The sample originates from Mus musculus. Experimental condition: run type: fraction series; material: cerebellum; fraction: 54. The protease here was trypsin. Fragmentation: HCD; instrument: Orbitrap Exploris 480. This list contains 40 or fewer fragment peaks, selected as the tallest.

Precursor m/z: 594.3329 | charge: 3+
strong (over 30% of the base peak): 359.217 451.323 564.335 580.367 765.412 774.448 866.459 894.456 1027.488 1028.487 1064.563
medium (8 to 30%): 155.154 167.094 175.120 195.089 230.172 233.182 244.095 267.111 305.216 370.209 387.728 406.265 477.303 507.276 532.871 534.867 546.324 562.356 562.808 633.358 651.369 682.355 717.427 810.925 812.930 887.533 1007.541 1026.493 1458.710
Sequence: [+304.2071]-TASSNEIGHEK[+304.2071]
Reliability: very high
Molecular formula: C63[13C]14H127N17[15N]4O26; Matched intensity: 75%; Cleavages seen: 10 of 10; Protein match: RIKEN cDNA 2900026A02 gene (2900026A02Rik, A0A1B0GR85); Position in protein: 518-528; Species: Mus musculus; Observed mass: 1779.977 Da; Residues the ladder does not order: none
Annotation: y1 (451.323), y2 (580.367), y3 (717.427), y3 2+ (359.217), y4 (774.448), y4 2+ (387.728), y5 (887.533), b1 (406.265), b2 (477.303), b3 (564.335), b4 (651.369), b5 (765.412), b6 (894.456), b7 (1007.541), b8 (1064.563), y2-H2O (562.356), b3-H2O (546.324), b4-H2O (633.358), a6 (866.459), GH-CO internal (167.094), GH internal (195.089), NE internal (244.095), HE internal (267.111), cleaved tag (305.216)